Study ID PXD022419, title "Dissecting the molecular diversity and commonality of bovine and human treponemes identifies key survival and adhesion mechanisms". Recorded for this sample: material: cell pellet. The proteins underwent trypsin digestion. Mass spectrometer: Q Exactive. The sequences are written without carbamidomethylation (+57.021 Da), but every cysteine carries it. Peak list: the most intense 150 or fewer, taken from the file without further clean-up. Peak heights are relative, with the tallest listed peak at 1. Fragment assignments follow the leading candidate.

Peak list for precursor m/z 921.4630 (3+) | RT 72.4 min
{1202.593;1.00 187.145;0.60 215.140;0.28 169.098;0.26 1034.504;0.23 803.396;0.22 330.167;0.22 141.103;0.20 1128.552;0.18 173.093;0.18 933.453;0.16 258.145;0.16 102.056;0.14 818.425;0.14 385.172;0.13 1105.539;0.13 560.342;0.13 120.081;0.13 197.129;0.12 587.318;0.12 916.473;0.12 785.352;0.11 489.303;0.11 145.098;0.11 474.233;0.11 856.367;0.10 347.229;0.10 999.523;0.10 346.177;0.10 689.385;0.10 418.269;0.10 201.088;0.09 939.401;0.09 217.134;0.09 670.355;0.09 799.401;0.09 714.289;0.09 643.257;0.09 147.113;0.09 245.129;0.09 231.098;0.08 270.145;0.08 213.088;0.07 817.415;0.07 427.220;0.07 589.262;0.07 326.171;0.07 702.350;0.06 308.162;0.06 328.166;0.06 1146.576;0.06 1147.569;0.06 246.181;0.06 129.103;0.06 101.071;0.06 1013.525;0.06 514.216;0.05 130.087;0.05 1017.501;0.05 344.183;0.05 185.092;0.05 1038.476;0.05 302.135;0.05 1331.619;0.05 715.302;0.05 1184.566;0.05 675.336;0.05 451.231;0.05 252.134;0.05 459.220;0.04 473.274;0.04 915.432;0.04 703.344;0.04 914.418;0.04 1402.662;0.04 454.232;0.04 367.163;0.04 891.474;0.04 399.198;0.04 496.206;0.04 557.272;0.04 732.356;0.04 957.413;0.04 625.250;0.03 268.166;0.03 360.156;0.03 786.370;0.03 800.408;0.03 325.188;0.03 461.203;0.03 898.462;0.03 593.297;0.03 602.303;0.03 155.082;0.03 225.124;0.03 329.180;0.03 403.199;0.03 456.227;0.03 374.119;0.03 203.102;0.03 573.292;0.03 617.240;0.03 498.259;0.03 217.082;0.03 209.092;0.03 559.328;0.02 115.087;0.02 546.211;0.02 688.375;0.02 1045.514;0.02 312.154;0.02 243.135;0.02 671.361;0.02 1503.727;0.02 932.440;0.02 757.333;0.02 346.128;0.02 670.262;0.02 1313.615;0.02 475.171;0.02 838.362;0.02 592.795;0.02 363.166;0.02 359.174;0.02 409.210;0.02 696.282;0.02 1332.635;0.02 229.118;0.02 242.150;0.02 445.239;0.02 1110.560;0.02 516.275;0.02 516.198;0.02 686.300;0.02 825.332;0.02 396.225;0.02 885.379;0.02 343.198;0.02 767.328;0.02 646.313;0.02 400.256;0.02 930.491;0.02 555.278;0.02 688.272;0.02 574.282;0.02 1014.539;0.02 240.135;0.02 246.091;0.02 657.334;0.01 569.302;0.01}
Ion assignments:
102.056,immonium E
120.081,immonium F
129.103,y1-H2O
130.087,y1-NH3
141.103,internal-PA-CO
145.098,internal-TA-CO
147.113,y1
155.082,internal-TA-H2O
169.098,internal-PA
173.093,internal-TA
185.092,internal-DP-CO
187.145,a2
197.129,b2-H2O
201.088,internal-AE
203.102,internal-TE-CO
213.088,internal-DP
215.140,b2
217.082,internal-TD
217.134,internal-PF-CO
225.124,internal-EI-H2O
229.118,internal-LD
231.098,internal-TE
242.150,internal-GAL
243.135,internal-EI
245.129,internal-PF
246.181,y2
252.134,internal-PAT-H2O
270.145,internal-PAT
302.135,internal-TAE
312.154,b3-H2O
326.171,internal-LDP
328.166,internal-PFT-H2O
330.167,b3
343.198,internal-TGAL
344.183,internal-LTE
346.128,internal-TDE
346.177,internal-PFT
347.229,y3
360.156,internal-DPF
374.119,internal-DEE
385.172,internal-PATD
400.256,y4-H2O
403.199,internal-PFTG
409.210,b4-H2O
418.269,y4
427.220,b4
461.203,internal-DPFT
474.233,internal-PFTGA
475.171,internal-TDEE
489.303,y5
514.216,internal-PATDE
560.342,y6
587.318,internal-PFTGAL
592.795,y12-H2O^2
643.257,internal-PATDEE
675.336,b6
689.385,y7
732.356,b7
803.396,b8
818.425,y8
898.462,b9-H2O
916.473,b9
933.453,y9
999.523,b10-H2O
1034.504,y10
1105.539,y11
1128.552,b11-H2O
1146.576,b11
1202.593,y12
1313.615,y13-H2O
1402.662,y14
1503.727,y15
Sequences that fit:
1. TLDPFTGALTEITAEPATDEEAAATVK (0.99)
Modifications: none
Calculated monoisotopic mass: 2761.3546 Da
From protein: Trans-2-enoyl-CoA reductase [NADH] (fabV, A0AA87NUI4)
Protein positions: 172-198
Observed mass: 2761.367 Da